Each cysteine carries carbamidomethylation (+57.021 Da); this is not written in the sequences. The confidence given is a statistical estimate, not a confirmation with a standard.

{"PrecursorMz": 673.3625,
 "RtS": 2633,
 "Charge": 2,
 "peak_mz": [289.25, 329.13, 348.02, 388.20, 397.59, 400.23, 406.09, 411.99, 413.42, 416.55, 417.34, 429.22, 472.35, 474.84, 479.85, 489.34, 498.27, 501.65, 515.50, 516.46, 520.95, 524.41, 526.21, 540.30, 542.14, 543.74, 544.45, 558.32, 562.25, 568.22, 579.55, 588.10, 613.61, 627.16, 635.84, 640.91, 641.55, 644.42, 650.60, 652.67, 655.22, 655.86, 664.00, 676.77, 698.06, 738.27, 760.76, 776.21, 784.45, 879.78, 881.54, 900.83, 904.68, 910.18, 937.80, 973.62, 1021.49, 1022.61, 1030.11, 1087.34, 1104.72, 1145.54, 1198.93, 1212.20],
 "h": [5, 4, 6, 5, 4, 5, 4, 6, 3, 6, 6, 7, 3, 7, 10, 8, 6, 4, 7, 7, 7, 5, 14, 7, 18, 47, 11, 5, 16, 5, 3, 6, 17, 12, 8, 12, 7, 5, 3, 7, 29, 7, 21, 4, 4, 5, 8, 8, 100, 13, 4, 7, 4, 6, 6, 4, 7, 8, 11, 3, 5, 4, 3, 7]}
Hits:
1) EADFVPVVVWGK, 90%
PTMs: none
Molecular formula: C65H96N14O17
Monoisotopic mass: 1344.7078 Da
Precursor error: +2.0 ppm
Intensity explained: 23%
Residues the ladder does not order: E1-A2, D3-V5, P6-V8, V9-K12
Fragment annotation: 784.45 is y7; 562.25 is b5; 544.45 is b5-H2O; 489.34 is y4; 1145.54 is y10

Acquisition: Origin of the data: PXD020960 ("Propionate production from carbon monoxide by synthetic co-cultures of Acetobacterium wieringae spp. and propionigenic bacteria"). Species listed for the study: Acetobacterium wieringae and Anaerotignum neopropionicum DSM 3847. Sample conditions: strain: Acetobacterium wieringae strain JM + Anaerotignum neopropionicum DSM 3847; material: cell pellet; treatment: carbon monoxide with 20 mM acetate; medium: basal medium with 1 mM formate, 0.1 g/L yeast extract, 20 mM acetate, CO/N2/CO2 (50:30:20) headspace; time: day 15; extract: SDS lysate, in-gel trypsin digest; fraction: gel slice 3. Proteolysis was carried out with trypsin. MS/MS on LTQ Orbitrap, fragmentation by CID. Expect fragment mass errors of up to 0.5 m/z.